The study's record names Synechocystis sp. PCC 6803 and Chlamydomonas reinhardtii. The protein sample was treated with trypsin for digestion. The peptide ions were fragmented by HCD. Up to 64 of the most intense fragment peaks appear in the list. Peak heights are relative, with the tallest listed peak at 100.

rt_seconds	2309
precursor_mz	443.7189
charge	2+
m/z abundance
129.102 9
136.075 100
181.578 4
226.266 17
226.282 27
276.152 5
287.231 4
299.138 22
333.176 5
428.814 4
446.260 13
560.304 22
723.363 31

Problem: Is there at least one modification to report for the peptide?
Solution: No modification to report.

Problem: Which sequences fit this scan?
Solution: YYNLGEK (99%)

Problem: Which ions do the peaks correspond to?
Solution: 129.102 y1-H2O; 136.075 imm Y; 276.152 y2; 299.138 a2; 333.176 y3; 446.260 y4; 560.304 y5; 723.363 y6